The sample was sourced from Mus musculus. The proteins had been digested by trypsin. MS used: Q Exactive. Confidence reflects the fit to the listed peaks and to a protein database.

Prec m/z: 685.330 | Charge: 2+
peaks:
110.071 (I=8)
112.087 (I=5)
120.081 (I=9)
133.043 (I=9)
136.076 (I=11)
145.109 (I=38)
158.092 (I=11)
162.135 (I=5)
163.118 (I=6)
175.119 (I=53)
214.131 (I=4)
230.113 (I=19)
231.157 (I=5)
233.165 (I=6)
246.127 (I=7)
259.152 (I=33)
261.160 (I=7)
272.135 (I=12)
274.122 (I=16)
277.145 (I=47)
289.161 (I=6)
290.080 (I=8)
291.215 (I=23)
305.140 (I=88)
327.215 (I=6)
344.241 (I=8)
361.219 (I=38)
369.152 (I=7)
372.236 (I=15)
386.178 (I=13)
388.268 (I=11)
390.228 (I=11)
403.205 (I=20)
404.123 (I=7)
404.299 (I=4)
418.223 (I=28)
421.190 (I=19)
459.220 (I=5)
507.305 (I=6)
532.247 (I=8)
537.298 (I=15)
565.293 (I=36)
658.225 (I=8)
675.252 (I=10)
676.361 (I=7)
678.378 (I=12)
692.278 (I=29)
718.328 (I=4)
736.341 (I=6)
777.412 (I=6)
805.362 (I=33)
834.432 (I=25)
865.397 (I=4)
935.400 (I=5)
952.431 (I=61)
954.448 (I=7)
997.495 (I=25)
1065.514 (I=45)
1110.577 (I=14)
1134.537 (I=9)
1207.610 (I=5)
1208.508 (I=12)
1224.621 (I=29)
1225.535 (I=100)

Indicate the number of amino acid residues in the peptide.
9 residues long.

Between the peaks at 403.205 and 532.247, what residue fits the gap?
A gap of 129.042 fits glutamate (E), residue mass 129.043.

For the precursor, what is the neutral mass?
1368.645 Da, found by subtracting 1.00728 from the m/z and multiplying the difference by 2.

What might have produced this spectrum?
(itraq4)-C(cam)IFIC(cam)ENNR
Match confidence: very strong, 99%
Other possibilities: nothing close

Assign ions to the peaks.
112.087 imm. R-NH3, 120.081 imm. F, 133.043 imm. C(cam), 145.109 tag ion, 158.092 y1-NH3, 175.119 y1, 233.165 int. IF-CO, 246.127 int. IC(cam)-CO, 261.160 int. IF, 272.135 y2-NH3, 274.122 int. IC(cam), 277.145 a1, 289.161 y2, 290.080 int. C(cam)E, 305.140 b1, 386.178 y3-NH3, 390.228 a2, 403.205 y3, 404.123 int. C(cam)EN, 418.223 b2, 421.190 int. FIC(cam), 532.247 y4, 537.298 a3, 565.293 b3, 675.252 y5-NH3, 678.378 b4, 692.278 y5, 805.362 y6, 935.400 y7-NH3, 952.431 y7, 1065.514 y8

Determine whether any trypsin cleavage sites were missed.
No, none.

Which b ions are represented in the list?
b1, b2, b3 and b4.

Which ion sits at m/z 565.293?
For m/z 565.293, the assignment is b3: the first 3 residues (CIF), charge 1+.

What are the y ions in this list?
y1, y2, y3, y4, y5, y6, y7 and y8.